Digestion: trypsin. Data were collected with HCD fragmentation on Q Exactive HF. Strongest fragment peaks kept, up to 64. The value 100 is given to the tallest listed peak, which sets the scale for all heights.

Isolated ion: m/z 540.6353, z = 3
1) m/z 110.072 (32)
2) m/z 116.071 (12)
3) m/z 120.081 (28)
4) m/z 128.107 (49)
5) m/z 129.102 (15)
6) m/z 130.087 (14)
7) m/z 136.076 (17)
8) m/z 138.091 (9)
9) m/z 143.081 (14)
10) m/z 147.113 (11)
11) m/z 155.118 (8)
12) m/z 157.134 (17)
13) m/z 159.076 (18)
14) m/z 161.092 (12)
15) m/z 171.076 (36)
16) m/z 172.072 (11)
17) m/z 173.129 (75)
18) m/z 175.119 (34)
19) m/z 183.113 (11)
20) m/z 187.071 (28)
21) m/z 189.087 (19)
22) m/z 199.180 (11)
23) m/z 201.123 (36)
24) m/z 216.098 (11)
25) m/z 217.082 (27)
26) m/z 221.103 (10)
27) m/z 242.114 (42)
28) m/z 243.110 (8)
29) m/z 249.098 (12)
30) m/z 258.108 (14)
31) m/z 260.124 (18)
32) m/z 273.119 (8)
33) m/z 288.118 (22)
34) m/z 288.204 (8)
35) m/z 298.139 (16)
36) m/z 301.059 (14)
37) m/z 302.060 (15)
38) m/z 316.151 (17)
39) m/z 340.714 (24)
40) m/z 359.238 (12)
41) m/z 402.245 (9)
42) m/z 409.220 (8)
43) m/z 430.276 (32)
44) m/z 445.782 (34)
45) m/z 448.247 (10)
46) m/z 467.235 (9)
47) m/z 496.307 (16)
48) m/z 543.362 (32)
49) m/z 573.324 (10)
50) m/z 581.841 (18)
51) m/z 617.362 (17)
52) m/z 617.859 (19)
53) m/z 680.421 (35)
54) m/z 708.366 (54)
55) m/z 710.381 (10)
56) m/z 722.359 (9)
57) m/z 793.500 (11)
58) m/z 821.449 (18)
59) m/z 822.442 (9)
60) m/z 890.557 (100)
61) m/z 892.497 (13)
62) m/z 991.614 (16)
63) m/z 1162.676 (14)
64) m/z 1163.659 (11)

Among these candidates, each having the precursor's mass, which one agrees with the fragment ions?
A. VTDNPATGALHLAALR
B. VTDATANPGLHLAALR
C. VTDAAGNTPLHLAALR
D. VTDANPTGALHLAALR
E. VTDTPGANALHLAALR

C
Matching b and y ions: 11 for A, 12 for B, 18 for C, 12 for D and 11 for E.

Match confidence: very strong, 99%
Identified fragments: {"H immonium": 110.072, "internal AA": 143.081, "internal DA-CO": 159.076, "internal GN": 172.072, "a_2": 173.129, "y_1": 175.119, "b_2-H2O": 183.113, "internal DA": 187.071, "internal TD-CO": 189.087, "b_2": 201.123, "internal NT": 216.098, "internal TD": 217.082, "internal AGN": 243.110, "internal DAA": 258.108, "internal GNT": 273.119, "internal TDA": 288.118, "y_2": 288.204, "b_3-H2O": 298.139, "b_3": 316.151, "y_6 2+": 340.714, "y_3": 359.238, "y_4": 430.276, "y_8 2+": 445.782, "y_9 2+": 496.307, "y_5": 543.362, "y_11-NH3 2+": 573.324, "y_11 2+": 581.841, "y_12 2+": 617.362, "y_12 2+ iso1": 617.859, "y_6": 680.421, "y_14 2+": 710.381, "y_7": 793.500, "y_8": 890.557, "y_9": 991.614, "y_11": 1162.676}